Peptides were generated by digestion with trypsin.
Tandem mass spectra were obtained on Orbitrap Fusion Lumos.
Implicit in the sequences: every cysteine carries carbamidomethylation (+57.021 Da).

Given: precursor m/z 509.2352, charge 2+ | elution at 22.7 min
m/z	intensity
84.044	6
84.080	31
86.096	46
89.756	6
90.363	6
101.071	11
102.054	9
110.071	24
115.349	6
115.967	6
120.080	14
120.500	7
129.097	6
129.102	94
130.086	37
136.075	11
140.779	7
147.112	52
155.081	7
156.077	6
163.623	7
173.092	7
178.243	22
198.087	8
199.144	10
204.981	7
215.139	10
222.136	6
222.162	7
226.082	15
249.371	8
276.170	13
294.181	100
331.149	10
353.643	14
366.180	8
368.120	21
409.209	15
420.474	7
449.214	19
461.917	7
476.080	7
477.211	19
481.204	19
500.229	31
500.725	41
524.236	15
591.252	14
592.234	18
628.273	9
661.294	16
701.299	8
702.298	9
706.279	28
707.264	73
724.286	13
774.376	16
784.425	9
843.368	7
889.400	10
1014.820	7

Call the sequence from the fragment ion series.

The precursor at m/z 509.2352, charge 2+, has a neutral mass of 1016.456 Da.

y ions: C-terminus first, starting mass water plus a proton (19.018):
y1 147.112: +128.094 = K
y2 294.181: +147.069 = F
y3 409.209: +115.028 = D
y4 524.236: +115.027 = D
y5 661.294: +137.058 = H
y6 774.376: +113.082 = L/I
y7 889.400: +115.024 = D
Taking the last y ion from MH+ leaves 128.06 = Q

matched_peptide = QDLHDDFK; calculated_mass = 1016.456 Da. These steps cannot tell L from I.

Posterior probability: 0.99
Peaks accounted for: 84.044 imm Q-NH3, 84.080 imm K-NH3, 86.096 imm L/I, 101.071 a1, 110.071 imm H, 120.080 imm F, 129.102 y1-H2O, 130.086 y1-NH3, 147.112 y1, 226.082 b2-H2O, 276.170 y2-H2O, 294.181 y2, 331.149 y5(2+), 353.643 b6-H2O(2+), 368.120 internal-HDD, 409.209 y3, 477.211 b4-NH3, 481.204 internal-DLHD, 500.229 parent-H2O(2+), 500.725 parent-NH3(2+), 524.236 y4, 591.252 b5-H2O, 592.234 b5-NH3, 661.294 y5, 706.279 b6-H2O, 707.264 b6-NH3, 724.286 b6, 774.376 y6, 889.400 y7